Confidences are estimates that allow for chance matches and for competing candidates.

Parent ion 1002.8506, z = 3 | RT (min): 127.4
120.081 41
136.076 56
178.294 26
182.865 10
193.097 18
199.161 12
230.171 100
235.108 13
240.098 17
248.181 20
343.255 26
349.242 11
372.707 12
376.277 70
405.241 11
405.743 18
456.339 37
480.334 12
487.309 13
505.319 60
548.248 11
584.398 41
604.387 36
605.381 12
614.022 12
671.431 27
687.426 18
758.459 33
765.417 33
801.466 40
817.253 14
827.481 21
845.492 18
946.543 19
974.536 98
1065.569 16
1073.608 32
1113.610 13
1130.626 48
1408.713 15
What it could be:
1. [TMT6plex]-ILQSSSEVGYDAM[Oxidation]LGDFVNMVEK[TMT6plex], uncertain, 55%
2. [TMT6plex]-ILQSSSEVGYDAMLGDFVNM[Oxidation]VEK[TMT6plex], uncertain, 40%
Protein match: 60 kDa heat shock protein, mitochondrial (Hspd1, P63038); Species: Mus musculus; Observed mass: 3005.530 Da
Ions assigned under the best match: y_1 (376.277) | y_2 (505.319) | y_3 (604.387) | b_1 (343.255) | b_2 (456.339) | b_3 (584.398) | b_4 (671.431) | b_5 (758.459) | b_6 (845.492) | b_7 (974.536) | b_8 (1073.608) | b_9 (1130.626) | b_11 (1408.713) | y_2-H2O (487.309) | b_6-H2O (827.481) | b_9-NH3 (1113.610) | a_7 (946.543) | imm. F (120.081) | imm. Y (136.076) | intact tag (230.171)

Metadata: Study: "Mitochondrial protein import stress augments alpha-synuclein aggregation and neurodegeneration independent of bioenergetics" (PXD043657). The sample originates from Mus musculus. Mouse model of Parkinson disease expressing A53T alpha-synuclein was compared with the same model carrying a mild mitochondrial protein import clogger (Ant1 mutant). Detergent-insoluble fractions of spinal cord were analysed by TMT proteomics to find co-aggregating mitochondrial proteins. Conditions of this sample: material: spinal cord, Triton X-100 insoluble fraction; extract: 0.5% Triton X-100 insoluble fraction. The peptides come from proteins digested with trypsin. MS/MS acquired on Orbitrap Fusion Lumos.